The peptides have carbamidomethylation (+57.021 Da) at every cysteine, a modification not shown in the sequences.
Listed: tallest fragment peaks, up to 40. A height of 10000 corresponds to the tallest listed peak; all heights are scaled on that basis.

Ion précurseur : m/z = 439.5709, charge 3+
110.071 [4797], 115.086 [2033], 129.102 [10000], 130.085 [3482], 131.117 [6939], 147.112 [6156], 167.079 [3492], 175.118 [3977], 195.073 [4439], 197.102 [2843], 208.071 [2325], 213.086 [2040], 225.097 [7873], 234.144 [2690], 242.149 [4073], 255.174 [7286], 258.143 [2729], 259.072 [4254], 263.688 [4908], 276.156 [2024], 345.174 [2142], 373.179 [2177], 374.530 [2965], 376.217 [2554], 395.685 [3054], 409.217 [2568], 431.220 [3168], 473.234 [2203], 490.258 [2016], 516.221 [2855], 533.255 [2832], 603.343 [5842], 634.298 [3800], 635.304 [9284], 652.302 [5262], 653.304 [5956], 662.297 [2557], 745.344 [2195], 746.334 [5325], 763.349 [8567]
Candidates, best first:
1. KKTPVTEQEEK: 99%
Theoretical neutral mass: 1315.6983 Da
Species: Homo sapiens
Assigned peaks: b2 2+ = 129.102; y1-NH3 = 130.085; y1 = 147.112; y2-H2O = 258.143; y2 = 276.156; y4-NH3 = 516.221; y4 = 533.255; y5 = 662.297; y6-H2O = 745.344; y6 = 763.349

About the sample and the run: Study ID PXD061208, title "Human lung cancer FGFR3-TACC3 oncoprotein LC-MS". Taxon: Homo sapiens. Sample details: strain: A549; material: cell lysate immunoprecipitate; genotype: FGFR3 overexpression; extract: anti-FLAG immunoprecipitation. Digestion of the proteins employed trypsin. Mass spectrometer: Orbitrap Exploris 480. Fragmentation method: HCD.